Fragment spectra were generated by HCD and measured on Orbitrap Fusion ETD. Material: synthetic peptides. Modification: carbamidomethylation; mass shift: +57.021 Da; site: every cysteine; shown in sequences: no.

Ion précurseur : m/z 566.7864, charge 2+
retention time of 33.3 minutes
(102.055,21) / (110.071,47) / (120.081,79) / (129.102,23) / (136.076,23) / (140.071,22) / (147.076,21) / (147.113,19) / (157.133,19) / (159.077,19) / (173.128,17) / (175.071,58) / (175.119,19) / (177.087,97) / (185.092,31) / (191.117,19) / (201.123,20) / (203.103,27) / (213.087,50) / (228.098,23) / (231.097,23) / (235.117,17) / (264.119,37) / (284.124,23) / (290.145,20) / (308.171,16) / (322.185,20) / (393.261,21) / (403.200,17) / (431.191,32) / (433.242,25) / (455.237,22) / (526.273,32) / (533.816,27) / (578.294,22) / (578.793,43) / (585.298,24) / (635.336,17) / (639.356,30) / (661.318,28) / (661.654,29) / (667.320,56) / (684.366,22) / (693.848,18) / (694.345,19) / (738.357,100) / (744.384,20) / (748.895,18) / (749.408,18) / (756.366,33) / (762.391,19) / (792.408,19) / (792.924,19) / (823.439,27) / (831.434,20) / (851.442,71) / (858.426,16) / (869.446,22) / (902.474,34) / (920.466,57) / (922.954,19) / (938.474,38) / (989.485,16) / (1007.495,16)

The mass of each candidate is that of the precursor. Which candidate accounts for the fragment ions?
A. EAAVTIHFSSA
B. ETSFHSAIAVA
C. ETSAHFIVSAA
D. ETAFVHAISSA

Select D (ETAFVHAISSA).

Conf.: very strong
Annotated peaks: 102.055 (a1), 110.071 (H immonium), 120.081 (F immonium), 147.076 (internal SS-CO), 159.077 (y2-H2O), 173.128 (internal IS-CO), 175.071 (internal SS), 177.087 (y2), 201.123 (internal IS), 203.103 (a2), 213.087 (b2-H2O), 231.097 (b2), 264.119 (y3), 284.124 (b3-H2O), 308.171 (internal VHA), 322.185 (internal HAI), 431.191 (b4-H2O), 455.237 (internal AFVH), 585.298 (y6), 667.320 (b6-H2O), 684.366 (y7), 738.357 (b7-H2O), 756.366 (b7), 831.434 (y8), 851.442 (b8-H2O), 869.446 (b8), 902.474 (y9), 938.474 (b9-H2O)